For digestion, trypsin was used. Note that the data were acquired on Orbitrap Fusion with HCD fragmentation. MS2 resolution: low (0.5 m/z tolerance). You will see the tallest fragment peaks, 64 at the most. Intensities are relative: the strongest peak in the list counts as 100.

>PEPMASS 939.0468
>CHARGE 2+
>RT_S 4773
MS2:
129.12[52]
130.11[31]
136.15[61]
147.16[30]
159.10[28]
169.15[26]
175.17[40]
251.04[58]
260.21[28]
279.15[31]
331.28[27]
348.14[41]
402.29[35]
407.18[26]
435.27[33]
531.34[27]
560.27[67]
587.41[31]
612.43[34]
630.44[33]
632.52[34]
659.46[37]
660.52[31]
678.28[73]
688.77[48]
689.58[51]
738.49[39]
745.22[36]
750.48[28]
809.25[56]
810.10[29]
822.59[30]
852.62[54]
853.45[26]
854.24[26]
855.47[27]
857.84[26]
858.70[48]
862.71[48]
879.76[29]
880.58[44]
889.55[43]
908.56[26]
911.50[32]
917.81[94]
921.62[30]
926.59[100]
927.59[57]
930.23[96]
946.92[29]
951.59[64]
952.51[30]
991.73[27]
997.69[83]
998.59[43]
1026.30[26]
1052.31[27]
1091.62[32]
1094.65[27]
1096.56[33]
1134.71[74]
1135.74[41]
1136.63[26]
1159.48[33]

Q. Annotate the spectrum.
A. y1+ 147.16, y2+ 260.21, y3+ 331.28, y4+ 402.29, y9+ 926.59, y10+ 997.69, y11+ 1134.71, y17++ 854.24, y18++ 889.55, b7+ 630.44, b9+ 880.58, b10+ 951.59, y1-H2O+ 129.12, y9-H2O+ 908.56, b7-H2O+ 612.43, a6+ 531.34, prec-H2O++ 930.23, y9+ isotope 927.59, b10+ isotope 952.51, y10+ isotope 998.59

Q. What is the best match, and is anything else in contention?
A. {"VATSSLALHAPSQIVAAIK": "99%"}

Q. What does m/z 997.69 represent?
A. m/z 997.69 is due to y10+, that is, the last 10 residues (APSQIVAAIK), charge 1+.

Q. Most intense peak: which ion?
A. The peak at m/z 926.59 is y9+: the last 9 residues (PSQIVAAIK), charge 1+.

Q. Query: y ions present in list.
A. y1, y2, y3, y4, y9, y10, y11, y17 and y18.

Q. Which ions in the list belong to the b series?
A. b7, b9 and b10.